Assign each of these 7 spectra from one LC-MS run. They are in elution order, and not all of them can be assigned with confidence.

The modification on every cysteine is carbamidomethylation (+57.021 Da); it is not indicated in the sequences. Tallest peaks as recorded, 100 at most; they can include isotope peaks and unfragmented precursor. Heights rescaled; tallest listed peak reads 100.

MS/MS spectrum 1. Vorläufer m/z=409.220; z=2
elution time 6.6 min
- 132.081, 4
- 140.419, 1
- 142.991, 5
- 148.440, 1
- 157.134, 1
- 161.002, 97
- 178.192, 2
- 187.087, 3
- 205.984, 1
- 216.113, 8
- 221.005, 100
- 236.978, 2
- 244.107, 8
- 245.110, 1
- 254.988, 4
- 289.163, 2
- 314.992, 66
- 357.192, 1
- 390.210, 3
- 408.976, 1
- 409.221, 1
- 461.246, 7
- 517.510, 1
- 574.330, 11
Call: GWLATGGR (prob. 90%)
Formula: C36H56N12O10
Marked peaks:
y3: 289.16
y4: 390.21
y5: 461.25
y6: 574.33
b2: 244.11
b3: 357.19
a2: 216.11
prec^2: 409.22
b2 13C: 245.11

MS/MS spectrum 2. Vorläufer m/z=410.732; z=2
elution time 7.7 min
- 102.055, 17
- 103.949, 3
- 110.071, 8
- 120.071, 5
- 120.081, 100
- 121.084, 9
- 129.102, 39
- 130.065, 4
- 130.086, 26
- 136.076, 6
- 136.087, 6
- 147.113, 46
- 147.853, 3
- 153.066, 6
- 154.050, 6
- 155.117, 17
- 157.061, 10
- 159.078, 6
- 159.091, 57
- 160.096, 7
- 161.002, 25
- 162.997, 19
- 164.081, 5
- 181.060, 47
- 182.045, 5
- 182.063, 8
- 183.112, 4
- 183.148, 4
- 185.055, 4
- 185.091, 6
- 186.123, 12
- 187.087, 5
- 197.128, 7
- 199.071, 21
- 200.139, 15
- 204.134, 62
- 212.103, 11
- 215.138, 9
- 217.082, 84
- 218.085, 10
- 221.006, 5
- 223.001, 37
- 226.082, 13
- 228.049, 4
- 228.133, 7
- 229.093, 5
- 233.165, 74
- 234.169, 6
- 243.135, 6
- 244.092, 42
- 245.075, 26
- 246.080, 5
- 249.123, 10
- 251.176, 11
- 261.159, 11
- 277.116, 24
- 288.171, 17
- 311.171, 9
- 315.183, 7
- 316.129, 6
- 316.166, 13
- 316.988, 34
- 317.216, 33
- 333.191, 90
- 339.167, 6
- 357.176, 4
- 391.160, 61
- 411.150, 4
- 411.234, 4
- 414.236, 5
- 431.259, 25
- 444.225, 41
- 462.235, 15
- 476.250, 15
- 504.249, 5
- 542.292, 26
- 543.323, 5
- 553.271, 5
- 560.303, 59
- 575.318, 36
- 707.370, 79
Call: LFENIGK (prob. 99%)
Formula: C38H61N9O11
Marked peaks:
y1: 147.11
y2: 204.13
y3: 317.22
y4: 431.26
y5: 560.30
y6: 707.37
b2: 261.16
b4: 504.25
y1-18: 129.10
y1-17: 130.09
y2-18: 186.12
y4-17: 414.24
y5-18: 542.29
a2: 233.17
a4: 476.25
internal ENI-18: 339.17
internal ENI: 357.18
internal FEN: 391.16
E immonium: 102.06
F immonium: 120.08
F immonium 13C: 121.08
a2 13C: 234.17

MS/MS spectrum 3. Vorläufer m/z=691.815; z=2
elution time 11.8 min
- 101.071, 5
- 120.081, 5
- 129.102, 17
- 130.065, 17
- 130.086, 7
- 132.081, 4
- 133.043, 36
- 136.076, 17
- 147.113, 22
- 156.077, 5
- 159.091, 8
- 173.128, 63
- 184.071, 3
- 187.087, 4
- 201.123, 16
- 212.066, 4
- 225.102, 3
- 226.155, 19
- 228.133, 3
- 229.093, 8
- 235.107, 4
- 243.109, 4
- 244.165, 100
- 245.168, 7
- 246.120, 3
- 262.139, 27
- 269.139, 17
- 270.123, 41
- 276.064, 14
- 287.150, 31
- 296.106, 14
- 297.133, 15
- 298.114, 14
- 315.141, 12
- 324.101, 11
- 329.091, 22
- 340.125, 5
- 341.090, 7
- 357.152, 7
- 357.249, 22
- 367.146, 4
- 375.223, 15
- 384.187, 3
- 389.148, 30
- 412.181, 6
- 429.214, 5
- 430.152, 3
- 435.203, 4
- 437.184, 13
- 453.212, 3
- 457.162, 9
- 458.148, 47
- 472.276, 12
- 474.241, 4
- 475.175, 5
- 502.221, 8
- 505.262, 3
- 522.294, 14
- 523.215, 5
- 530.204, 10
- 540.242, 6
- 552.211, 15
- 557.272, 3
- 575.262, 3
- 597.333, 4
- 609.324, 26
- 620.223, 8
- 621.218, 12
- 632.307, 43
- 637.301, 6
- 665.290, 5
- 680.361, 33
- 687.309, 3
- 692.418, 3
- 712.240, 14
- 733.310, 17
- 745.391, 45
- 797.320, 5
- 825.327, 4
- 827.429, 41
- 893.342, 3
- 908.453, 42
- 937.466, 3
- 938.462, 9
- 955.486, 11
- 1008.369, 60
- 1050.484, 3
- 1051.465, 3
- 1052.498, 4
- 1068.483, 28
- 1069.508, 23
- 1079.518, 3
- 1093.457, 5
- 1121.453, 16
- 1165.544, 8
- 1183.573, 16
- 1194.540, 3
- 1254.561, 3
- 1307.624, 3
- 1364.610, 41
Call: QWCYLCDLPK (prob. 99%)
Formula: C62H91N15O17S2
Marked peaks:
y1: 147.11
y2: 244.17
y3: 357.25
y4: 472.28
y5: 632.31
y6: 745.39
y7: 908.45
y8: 1068.48
y9: 1254.56
b2: 315.14
b3: 475.18
y1-18: 129.10
y1-17: 130.09
y2-18: 226.16
y8-17: 1051.47
b2-18: 297.13
b3-18: 457.16
b3-17: 458.15
b4-18: 620.22
b4-17: 621.22
b5-18: 733.31
b6-18: 893.34
b7-18: 1008.37
b8-18: 1121.45
a1: 101.07
a2: 287.15
internal CD: 276.06
internal CY-28: 296.11
internal CY: 324.10
internal LCD: 389.15
internal CYL: 437.18
internal YLCD: 552.21
C(cam) immonium: 133.04
Y immonium: 136.08
W immonium: 159.09
y2 13C: 245.17

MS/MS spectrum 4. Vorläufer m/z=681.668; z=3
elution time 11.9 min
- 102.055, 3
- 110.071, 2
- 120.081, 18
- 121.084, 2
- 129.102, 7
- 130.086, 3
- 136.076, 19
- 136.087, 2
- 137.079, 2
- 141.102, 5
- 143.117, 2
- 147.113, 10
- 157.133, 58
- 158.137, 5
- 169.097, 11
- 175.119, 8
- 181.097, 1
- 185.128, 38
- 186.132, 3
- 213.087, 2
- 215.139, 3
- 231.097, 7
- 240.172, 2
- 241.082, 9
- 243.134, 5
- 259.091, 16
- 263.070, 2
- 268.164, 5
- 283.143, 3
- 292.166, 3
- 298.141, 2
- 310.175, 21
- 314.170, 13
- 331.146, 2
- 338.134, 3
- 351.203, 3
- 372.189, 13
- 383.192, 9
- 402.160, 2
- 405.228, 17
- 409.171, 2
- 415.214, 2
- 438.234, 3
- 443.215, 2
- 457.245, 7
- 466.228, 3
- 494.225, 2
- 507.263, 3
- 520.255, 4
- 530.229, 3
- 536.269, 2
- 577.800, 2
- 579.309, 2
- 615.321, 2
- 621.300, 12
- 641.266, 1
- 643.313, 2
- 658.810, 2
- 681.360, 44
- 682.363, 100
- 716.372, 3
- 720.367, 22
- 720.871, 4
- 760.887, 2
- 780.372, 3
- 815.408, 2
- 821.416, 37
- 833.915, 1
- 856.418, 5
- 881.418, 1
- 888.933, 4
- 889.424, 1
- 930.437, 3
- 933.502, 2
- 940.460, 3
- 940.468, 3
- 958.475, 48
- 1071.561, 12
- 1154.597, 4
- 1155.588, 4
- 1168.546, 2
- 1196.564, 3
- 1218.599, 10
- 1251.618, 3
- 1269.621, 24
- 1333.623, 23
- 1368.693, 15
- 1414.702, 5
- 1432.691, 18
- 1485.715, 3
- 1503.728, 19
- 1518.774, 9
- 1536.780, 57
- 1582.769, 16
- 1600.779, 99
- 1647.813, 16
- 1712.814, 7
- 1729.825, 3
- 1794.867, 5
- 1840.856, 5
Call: ALEEPAVDM[Oxidation]LHTVTDMVR (prob. 99%)
Formula: C86H143N23O30S2
Marked peaks:
y1: 175.12
y3: 405.23
y4: 520.26
y5: 621.30
y6: 720.37
y7: 821.42
y8: 958.48
y9: 1071.56
y10: 1218.60
y11: 1333.62
y12: 1432.69
y13: 1503.73
y14: 1600.78
y15: 1729.83
b2: 185.13
b3: 314.17
b4: 443.22
y8-18: 940.47
y10-64: 1154.60
y11-64: 1269.62
y12-64: 1368.69
y13-18: 1485.72
y14-64: 1536.78
y14-18: 1582.77
y15-18^2: 856.42
y16-64: 1794.87
y16-18: 1840.86
a2: 157.13
internal PA-28: 141.10
internal PA: 169.10
internal LE-28: 215.14
internal EE-28: 231.10
internal EE-18: 241.08
internal LE: 243.13
internal EE: 259.09
internal DM[Oxidation]: 263.07
internal PAV: 268.16
internal EPA: 298.14
internal PAVD: 383.19
internal PAVDM[Oxidation]: 530.23
internal PAVDM[Oxidation]L: 643.31
E immonium: 102.06
H immonium: 110.07
a2 13C: 158.14
b2 13C: 186.13

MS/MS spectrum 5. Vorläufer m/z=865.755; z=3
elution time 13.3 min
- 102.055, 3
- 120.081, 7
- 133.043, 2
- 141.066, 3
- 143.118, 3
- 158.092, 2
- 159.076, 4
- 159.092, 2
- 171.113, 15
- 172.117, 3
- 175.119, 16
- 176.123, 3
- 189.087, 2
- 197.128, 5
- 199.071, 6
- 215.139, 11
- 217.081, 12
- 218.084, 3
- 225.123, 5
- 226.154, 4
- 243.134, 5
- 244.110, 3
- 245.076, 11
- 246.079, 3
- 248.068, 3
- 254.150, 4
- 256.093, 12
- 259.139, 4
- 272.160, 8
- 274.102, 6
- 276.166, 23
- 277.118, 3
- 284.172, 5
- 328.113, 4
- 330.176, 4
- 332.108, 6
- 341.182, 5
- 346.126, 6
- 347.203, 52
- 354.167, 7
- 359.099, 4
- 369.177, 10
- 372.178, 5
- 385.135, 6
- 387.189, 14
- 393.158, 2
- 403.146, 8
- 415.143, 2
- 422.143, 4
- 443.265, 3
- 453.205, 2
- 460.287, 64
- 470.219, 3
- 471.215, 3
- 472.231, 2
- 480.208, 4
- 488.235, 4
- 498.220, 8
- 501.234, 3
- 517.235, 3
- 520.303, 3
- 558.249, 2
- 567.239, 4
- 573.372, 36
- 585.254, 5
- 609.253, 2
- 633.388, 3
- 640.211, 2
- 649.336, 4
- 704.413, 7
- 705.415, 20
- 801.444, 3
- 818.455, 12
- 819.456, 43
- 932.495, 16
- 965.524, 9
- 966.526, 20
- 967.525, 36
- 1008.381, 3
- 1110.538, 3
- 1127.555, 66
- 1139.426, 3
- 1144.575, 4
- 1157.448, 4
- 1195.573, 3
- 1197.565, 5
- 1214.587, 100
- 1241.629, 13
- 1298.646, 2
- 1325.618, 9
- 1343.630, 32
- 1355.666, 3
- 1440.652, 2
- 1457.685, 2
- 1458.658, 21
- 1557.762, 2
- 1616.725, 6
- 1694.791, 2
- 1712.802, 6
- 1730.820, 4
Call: ELEFLGWYTTGGPPDPSDIHVHK (prob. 99%)
Formula: C120H171N29O36
Marked peaks:
y2: 284.17
y4: 520.30
y5: 633.39
y8: 932.50
y10: 1144.58
y11: 1241.63
y12: 1298.65
y13: 1355.67
y15: 1557.76
b2: 243.13
b3: 372.18
y10-17: 1127.56
b2-18: 225.12
b3-18: 354.17
b4-18: 501.23
a1: 102.06
a2: 215.14
F immonium: 120.08
W immonium: 159.09

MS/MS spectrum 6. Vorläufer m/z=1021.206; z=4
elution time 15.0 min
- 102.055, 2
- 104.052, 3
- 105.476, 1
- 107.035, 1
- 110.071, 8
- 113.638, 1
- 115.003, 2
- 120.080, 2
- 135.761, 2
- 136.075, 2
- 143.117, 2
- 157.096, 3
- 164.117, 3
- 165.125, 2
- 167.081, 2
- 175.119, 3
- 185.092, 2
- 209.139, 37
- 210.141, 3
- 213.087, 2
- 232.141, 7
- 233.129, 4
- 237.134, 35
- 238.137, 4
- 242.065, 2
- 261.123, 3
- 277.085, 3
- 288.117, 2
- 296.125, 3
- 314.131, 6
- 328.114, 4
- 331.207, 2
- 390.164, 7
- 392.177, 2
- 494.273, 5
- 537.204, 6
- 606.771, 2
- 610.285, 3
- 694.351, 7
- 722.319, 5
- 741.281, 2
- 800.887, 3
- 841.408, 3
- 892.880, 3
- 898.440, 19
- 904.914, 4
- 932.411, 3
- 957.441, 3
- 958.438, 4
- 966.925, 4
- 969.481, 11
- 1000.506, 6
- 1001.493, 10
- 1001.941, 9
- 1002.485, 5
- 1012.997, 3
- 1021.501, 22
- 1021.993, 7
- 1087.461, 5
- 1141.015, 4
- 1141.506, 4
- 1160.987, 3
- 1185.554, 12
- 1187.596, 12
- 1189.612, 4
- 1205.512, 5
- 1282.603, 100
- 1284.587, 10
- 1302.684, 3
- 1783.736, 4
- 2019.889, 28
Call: HVPGASFFDIEECRDTASPYEM[Oxidation]MLPSEAGFAEYVGR (prob. 50%) or HVPGASFFDIEECRDTASPYEMM[Oxidation]LPSEAGFAEYVGR (prob. 40%)
Marked peaks for the first candidate:
y1: 175.12
y2: 232.14
y3: 331.21
y4: 494.27
y6: 694.35
y7: 841.41
y8: 898.44
y9: 969.48
y11: 1185.55
y12: 1282.60
b2: 237.13
b9: 958.44
b17^2: 966.93
b18: 2019.89
b18-17^2: 1001.94
a2: 209.14
internal VG: 157.10
internal SP-18: 167.08
internal SP: 185.09
internal PY-28: 233.13
internal PY: 261.12
internal EM[Oxidation]: 277.09
internal DTA: 288.12
internal PYE: 390.16
internal PYEM[Oxidation]: 537.20
E immonium: 102.06
M immonium: 104.05
H immonium: 110.07
F immonium: 120.08
Y immonium: 136.08
a2 13C: 210.14
b2 13C: 238.14

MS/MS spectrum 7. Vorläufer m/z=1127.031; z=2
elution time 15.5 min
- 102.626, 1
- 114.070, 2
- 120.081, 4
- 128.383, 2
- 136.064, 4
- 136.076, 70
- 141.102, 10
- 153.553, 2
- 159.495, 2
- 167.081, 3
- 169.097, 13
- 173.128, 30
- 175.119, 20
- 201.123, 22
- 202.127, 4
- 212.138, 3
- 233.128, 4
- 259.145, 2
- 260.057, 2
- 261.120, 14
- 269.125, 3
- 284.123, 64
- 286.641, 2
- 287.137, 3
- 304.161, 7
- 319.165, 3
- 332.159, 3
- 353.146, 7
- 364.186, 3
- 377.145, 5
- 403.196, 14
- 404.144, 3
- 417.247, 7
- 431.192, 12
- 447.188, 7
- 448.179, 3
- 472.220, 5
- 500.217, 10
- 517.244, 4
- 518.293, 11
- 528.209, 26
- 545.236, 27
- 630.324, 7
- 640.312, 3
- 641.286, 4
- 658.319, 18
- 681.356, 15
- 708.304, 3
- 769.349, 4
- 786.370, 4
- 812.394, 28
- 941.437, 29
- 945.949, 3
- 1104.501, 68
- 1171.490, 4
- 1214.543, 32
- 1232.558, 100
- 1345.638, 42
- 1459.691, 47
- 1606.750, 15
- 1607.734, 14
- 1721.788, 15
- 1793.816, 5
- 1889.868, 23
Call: SLYPADFNIQYEMYTIER (prob. 99%)
Formula: C103H149N23O32S
Marked peaks:
y1: 175.12
y2: 304.16
y3: 417.25
y4: 518.29
y5: 681.36
y6: 812.39
y7: 941.44
y8: 1104.50
y9: 1232.56
y10: 1345.64
y11: 1459.69
y12: 1606.75
y13: 1721.79
y15: 1889.87
b2: 201.12
b3: 364.19
y2-17: 287.14
y9-18: 1214.54
a2: 173.13
internal PA-28: 141.10
internal PA: 169.10
internal PAD: 284.12
internal YPA: 332.16
internal DFN: 377.15
internal PADF: 431.19
internal YPAD: 447.19
internal ADFN: 448.18
internal PADFN: 545.24
internal PADFNI: 658.32
F immonium: 120.08
Y immonium: 136.08
b2 13C: 202.13

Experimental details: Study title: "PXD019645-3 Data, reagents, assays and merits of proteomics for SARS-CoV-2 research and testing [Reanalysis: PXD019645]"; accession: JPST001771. Conditions of this sample: material: cells. Digest: trypsin. Run on Orbitrap Fusion Lumos.